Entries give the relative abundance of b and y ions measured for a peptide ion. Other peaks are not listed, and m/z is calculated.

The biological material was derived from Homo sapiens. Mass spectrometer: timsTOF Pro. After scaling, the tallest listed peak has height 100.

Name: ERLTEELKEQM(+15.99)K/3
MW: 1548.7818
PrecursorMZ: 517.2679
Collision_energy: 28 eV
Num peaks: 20
286.151 43 b2
340.176 34 y5++
396.718 30 y6++
399.235 19 b3
422.207 26 y3
500.277 21 b8++
500.283 32 b4
551.249 26 y4
564.798 39 b9++
576.284 29 y9++
628.828 11 b10++
629.325 62 b5
679.344 26 y5
702.345 38 b11++
758.368 100 b6
792.428 39 y6
871.452 38 b7
999.547 12 b8
1050.514 16 y8
1128.589 29 b9

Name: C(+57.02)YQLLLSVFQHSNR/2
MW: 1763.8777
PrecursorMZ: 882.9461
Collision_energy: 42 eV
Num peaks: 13
289.162 42 y2
324.101 82 b2
452.160 51 b3
565.244 64 b4
678.328 83 b5
788.380 100 y6
791.412 83 b6
878.444 33 b7
887.448 79 y7
974.480 17 y8
1087.564 14 y9
1200.648 14 y10
1313.732 36 y11

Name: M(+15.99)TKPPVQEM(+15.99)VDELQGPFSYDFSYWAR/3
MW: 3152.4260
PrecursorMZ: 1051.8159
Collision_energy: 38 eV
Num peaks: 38
246.156 71 y2
249.090 53 b2
377.185 51 b3
432.235 39 y3
464.234 29 b8++
537.752 60 b9++
587.286 38 b10++
595.299 39 y4
644.799 10 b11++
670.359 34 b6
682.331 51 y5
709.321 55 b12++
719.825 58 y11++
748.336 44 y12++
765.863 77 b13++
798.418 36 b7
829.399 78 y6
829.892 60 b14++
858.403 100 b15++
868.907 36 y14++
906.929 50 b16++
927.460 26 b8
944.426 11 y7
980.463 68 b17++
990.942 35 y16++
1023.979 31 b18++
1040.476 54 y17++
1107.489 28 y8
1173.564 55 b10
1194.521 24 y9
1236.558 68 b21++
1288.591 45 b11
1361.606 35 b23++
1389.131 35 y23++
1417.634 11 b12
1438.643 11 y11
1495.664 35 y12
1658.776 20 b14

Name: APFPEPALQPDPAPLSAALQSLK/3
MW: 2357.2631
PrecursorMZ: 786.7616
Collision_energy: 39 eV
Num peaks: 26
316.166 24 b3
409.243 14 y8++
413.218 17 b4
475.287 30 y4
514.311 69 y10++
542.261 21 b5
588.372 8 y5
598.356 100 y12++
639.314 24 b6
659.409 17 y6
704.396 21 y14++
710.351 46 b7
730.446 22 y7
768.425 4 y15++
817.478 25 y8
823.435 18 b8
909.012 20 y18++
930.562 18 y9
951.493 32 b9
973.533 3 y19++
1027.615 54 y10
1048.546 16 b10
1098.652 15 y11
1163.573 15 b11
1195.704 14 y12
1331.663 10 b13

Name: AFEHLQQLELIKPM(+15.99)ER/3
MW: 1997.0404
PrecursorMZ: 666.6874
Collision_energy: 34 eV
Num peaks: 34
219.113 26 b2
243.111 21 b4++
304.162 17 y2
338.676 18 y5++
348.155 19 b3
395.218 14 y6++
427.711 19 b7++
451.197 7 y3
451.760 20 y7++
484.253 100 b8++
485.214 13 b4
516.281 24 y8++
548.250 68 y4
548.775 37 b9++
598.298 28 b5
605.317 24 b10++
636.853 13 y10++
676.345 60 y5
700.882 46 y11++
725.906 18 b12++
726.357 26 b6
757.424 17 y12++
789.429 23 y6
825.953 19 y13++
854.416 33 b7
890.475 15 y14++
902.513 9 y7
967.500 15 b8
1031.555 18 y8
1096.542 12 b9
1144.639 6 y9
1209.626 4 b10
1322.710 6 b11
1400.757 7 y11

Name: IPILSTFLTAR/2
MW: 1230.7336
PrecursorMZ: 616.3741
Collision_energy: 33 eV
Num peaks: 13
211.144 29 b2
324.228 34 b3
347.204 23 y3
437.312 11 b4
460.288 29 y4
524.344 9 b5
607.356 30 y5
708.404 54 y6
772.460 13 b7
795.436 85 y7
908.520 100 y8
1021.604 42 y9
1118.657 26 y10

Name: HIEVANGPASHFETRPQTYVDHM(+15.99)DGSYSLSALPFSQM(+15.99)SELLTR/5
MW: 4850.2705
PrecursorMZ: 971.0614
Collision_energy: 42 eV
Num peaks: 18
276.167 65 y2
380.193 27 b3
502.335 41 y4
550.298 35 b5
631.377 65 y5
662.832 100 y11++
664.341 31 b6
718.409 23 y6
719.374 51 y12++
721.363 30 b7
823.905 54 b15++
865.445 52 y7
936.461 27 b17++
976.485 23 b10
993.503 63 y8
1080.535 47 y9
1317.611 31 b23++
1324.657 7 y11